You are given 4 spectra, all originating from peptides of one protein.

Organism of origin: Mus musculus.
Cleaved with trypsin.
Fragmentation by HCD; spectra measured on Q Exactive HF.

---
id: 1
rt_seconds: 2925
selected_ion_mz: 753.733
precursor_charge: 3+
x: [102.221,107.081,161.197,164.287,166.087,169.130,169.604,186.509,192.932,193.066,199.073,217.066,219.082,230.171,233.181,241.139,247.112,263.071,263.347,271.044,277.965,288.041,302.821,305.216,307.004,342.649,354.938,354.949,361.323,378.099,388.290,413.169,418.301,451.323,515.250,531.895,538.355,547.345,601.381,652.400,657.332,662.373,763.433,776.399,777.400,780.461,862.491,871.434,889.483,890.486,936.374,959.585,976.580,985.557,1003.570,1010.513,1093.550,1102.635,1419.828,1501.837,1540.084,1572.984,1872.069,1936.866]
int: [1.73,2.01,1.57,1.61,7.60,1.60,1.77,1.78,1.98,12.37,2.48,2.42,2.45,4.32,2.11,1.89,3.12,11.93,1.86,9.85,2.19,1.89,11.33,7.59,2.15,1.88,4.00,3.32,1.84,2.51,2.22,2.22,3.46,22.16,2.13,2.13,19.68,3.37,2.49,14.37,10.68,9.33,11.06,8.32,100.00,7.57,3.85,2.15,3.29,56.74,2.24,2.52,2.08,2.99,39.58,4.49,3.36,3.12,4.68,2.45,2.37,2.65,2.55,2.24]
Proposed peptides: {"[TMTpro]-LEDDILVM[Oxidation]DDQNSK[TMTpro]": "secure"}
Peak annotations: y1 451.323, y2 538.355, y3 652.400, y4 780.461, y6 1010.513, b1 418.301, b2 547.345, b3 662.373, b4 777.400, b5 890.486, b6 1003.570, b7 1102.635, y4-NH3 763.433, y7-CH4SO 1093.550, b6-H2O 985.557, a5 862.491, internal-VM[Oxidation] 247.112, internal-M[Oxidation]D 263.071, internal-M[Oxidation]DD 378.099, cleaved tag 305.216

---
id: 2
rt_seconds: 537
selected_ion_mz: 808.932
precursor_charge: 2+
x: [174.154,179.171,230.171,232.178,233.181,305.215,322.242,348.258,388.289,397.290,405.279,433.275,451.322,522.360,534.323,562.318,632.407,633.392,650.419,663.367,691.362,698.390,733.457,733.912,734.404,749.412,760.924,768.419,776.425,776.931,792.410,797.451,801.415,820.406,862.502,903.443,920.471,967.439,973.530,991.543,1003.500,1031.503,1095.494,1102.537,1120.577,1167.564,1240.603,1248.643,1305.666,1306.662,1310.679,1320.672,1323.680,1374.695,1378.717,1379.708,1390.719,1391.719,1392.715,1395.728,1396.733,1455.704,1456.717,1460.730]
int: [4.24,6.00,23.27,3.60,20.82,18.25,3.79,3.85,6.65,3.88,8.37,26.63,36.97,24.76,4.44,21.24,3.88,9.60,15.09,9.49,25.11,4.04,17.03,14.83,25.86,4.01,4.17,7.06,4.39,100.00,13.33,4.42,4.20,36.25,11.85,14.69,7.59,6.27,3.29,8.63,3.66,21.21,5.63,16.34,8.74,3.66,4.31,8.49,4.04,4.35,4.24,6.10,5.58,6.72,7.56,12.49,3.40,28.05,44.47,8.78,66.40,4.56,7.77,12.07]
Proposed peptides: {"[TMTpro]-QEEEM[Oxidation]QAK[TMTpro]": "secure"}
Peak annotations: y1 451.322, y2 522.360, y3 650.419, y4 797.451, b1 433.275, b2 562.318, b3 691.362, b4 820.406, b5 967.439, b6 1095.494, y3-H2O 632.407, y3-NH3 633.392, y4-CH4SO 733.457, y5-CH4SO 862.502, y6-CH4SO 991.543, y7-NH3 1167.564, b5-CH4SO 903.443, b6-CH4SO 1031.503, b7-CH4SO 1102.537, a1 405.279, a2 534.323, a3 663.367, a4 792.410, precursor-CH4SO(2+) 776.931, cleaved tag 305.215

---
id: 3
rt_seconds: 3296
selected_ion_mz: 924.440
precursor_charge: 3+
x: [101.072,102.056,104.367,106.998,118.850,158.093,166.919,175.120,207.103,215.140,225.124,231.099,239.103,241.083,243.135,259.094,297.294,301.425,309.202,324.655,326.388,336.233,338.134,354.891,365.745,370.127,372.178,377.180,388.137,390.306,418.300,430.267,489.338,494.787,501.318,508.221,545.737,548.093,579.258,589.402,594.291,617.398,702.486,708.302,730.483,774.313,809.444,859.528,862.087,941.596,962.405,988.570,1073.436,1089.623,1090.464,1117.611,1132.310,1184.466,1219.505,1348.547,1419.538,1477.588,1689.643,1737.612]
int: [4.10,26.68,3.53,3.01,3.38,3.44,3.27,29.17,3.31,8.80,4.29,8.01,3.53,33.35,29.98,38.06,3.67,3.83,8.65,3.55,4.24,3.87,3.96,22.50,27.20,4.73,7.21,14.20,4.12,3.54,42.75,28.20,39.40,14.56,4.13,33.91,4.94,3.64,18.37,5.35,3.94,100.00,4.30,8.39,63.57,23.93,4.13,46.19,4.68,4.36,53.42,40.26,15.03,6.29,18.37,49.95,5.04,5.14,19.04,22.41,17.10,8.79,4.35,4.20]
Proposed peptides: {"[TMTpro]-IAQLEEELEEEQGNM[Oxidation]EAMSDR": "probable"}
Peak annotations: y1 175.120, y3 377.180, y4 508.221, y5 579.258, y6 708.302, b1 418.300, b2 489.338, b3 617.398, b4 730.483, b5 859.528, b6 988.570, b7 1117.611, y1-NH3 158.093, y9-CH4SO 962.405, y10-CH4SO 1090.464, y11-CH4SO 1219.505, y12-CH4SO 1348.547, y13-CH4SO 1477.588, a1 390.306, a3 589.402, a4 702.486, a7 1089.623, internal-LE-CO 215.140, internal-LE-H2O 225.124, internal-EE-CO 231.099, internal-EE-H2O 241.083, internal-LE 243.135, internal-EE 259.094, internal-EEE-H2O 370.127, internal-LEE 372.178, internal-EEE 388.137, Q immonium 101.072, E immonium 102.056

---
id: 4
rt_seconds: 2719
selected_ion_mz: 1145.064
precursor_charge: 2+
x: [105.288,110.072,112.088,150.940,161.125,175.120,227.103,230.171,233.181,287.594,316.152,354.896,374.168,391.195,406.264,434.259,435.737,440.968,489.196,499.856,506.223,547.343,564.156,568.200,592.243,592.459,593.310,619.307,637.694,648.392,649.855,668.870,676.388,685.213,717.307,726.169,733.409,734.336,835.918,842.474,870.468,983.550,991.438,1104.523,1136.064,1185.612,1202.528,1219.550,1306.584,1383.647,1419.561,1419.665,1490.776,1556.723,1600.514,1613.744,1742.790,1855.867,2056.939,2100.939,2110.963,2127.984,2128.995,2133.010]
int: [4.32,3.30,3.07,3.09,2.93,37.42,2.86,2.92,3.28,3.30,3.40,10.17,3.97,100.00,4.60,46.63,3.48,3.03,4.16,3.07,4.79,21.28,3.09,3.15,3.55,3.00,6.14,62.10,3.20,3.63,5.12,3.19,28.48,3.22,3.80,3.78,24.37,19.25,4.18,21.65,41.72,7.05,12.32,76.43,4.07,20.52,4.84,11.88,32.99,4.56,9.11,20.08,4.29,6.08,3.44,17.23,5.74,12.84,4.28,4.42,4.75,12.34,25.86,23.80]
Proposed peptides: {"[TMTpro]-ELEGHISDLQEDLDSER": "probable"}
Peak annotations: y1 175.120, y3 391.195, y4 506.223, y5 619.307, y6 734.336, y8 991.438, y9 1104.523, y10 1219.550, y11 1306.584, y12 1419.665, y13 1556.723, y14 1613.744, y15 1742.790, y16 1855.867, b1 434.259, b2 547.343, b3 676.388, b4 733.409, b5 870.468, b6 983.550, b8 1185.612, b8(2+) 593.310, b9(2+) 649.855, b12(2+) 835.918, y3-NH3 374.168, y4-NH3 489.196, y6-NH3 717.307, y10-NH3 1202.528, a1 406.264, a3 648.392, a5 842.474, precursor-H2O(2+) 1136.064, internal-ISD 316.152, H immonium 110.072, R-NH3 immonium 112.088

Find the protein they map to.
Myosin-11 (Myh11, O08638).